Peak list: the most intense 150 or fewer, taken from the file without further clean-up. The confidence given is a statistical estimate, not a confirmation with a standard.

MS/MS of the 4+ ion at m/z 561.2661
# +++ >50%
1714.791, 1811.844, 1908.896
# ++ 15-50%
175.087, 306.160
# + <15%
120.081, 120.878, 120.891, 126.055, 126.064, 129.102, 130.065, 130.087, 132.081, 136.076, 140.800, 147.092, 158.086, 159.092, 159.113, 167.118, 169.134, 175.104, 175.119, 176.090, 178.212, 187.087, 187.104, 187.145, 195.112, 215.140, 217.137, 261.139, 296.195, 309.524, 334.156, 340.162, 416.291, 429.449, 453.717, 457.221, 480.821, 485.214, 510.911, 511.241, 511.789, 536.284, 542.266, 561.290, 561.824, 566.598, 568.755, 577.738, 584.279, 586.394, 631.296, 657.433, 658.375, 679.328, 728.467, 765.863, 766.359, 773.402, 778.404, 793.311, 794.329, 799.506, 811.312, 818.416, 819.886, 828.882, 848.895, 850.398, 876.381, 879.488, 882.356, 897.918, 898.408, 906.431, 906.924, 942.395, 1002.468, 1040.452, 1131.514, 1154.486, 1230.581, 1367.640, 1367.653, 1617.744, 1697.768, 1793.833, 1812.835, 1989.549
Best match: FWPPPSYHVENDDNVNRR
Match confidence: 0.99
Chemical formula: C100H140N30O30 | Mass error: +0.1 ppm | Intensity explained: 82% | Cleavages seen: 12 of 17 | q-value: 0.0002 | Source protein: Interferon-inducible double-stranded RNA-dependent protein kinase activator A homolog isoform X1 (LOC113498572, A0A7E5W1E9) | Species: Trichoplusia ni
Assignments:
- Imm-F, 120.08
- Imm-Y, 136.08
- Imm-W, 159.09
- int. PP-CO, 167.12
- y_1, 175.12
- int. PP, 195.11
- a_2, 306.16
- b_2, 334.16
- y_15^4, 453.72
- int. PSYH, 485.21
- y_12^3, 510.91
- y_12^3+i, 511.24
- int. PPPSY, 542.27
- int. PSYHV, 584.28
- y_5, 658.38
- y_12^2, 765.86
- y_12^2+i, 766.36
- y_6, 773.40
- y_14-H2O^2, 848.90
- y_15-NH3^2, 897.92
- y_15^2, 906.43
- y_8, 1002.47
- y_9, 1131.51
- y_10, 1230.58
- y_11, 1367.64
- y_13, 1617.74
- y_14-NH3, 1697.77
- y_14, 1714.79
- y_15-H2O, 1793.83
- y_15, 1811.84
- y_15+i, 1812.84
- y_16, 1908.90

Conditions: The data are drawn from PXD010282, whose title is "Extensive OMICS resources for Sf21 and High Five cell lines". The study covers Spodoptera frugiperda and Trichoplusia ni. Experimental condition: strain: High Five; material: cells; extract: tryptic peptides, high pH reversed-phase prefractionated; method: MaxQuant Andromeda peak list, HCD FTMS. Cleaved with trypsin. Fragments with a clear isotope pattern were recalculated as singly charged ions.